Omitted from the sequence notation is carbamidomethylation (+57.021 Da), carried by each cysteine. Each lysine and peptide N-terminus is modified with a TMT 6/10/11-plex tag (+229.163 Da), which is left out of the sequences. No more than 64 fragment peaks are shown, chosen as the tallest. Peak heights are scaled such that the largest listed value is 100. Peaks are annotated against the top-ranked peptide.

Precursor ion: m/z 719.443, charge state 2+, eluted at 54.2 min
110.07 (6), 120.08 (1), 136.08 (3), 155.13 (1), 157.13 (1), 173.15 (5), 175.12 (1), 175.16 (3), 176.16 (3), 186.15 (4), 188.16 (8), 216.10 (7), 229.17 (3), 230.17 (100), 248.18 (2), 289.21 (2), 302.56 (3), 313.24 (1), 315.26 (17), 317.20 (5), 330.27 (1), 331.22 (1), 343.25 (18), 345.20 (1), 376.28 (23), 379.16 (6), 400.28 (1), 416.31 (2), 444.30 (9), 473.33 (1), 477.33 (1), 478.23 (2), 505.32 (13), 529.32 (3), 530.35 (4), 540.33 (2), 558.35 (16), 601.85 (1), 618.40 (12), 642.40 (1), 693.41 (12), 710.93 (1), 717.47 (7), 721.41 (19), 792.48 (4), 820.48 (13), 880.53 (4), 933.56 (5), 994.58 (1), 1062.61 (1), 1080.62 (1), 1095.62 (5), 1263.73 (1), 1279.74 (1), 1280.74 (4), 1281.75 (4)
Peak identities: [(376.28, "y1"), (505.32, "y2"), (618.40, "y3"), (717.47, "y4"), (880.53, "y5"), (994.58, "y6"), (1095.62, "y7"), (343.25, "b1"), (444.30, "b2"), (558.35, "b3"), (721.41, "b4"), (820.48, "b5"), (933.56, "b6"), (1062.61, "b7"), (540.33, "b3-H2O"), (315.26, "a1"), (416.31, "a2"), (530.35, "a3"), (693.41, "a4"), (792.48, "a5"), (710.93, "p-NH3++"), (216.10, "int TN"), (379.16, "int TNY"), (478.23, "int TNYV"), (136.08, "imm(Y)"), (230.17, "whole tag")]
Proposed peptide: ITNYVIEK (possible, 50%); else ITNYVLEK (possible, 50%)
I/L variants: identical fragment masses.
Neutral mass: 1436.871 Da

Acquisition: Sample source (organism): Mus musculus. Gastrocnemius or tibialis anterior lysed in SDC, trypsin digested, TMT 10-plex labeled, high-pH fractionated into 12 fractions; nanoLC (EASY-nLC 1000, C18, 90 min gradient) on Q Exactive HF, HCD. The sample: material: skeletal muscle. Proteolytic enzyme: trypsin. Source instrument: Q Exactive HF.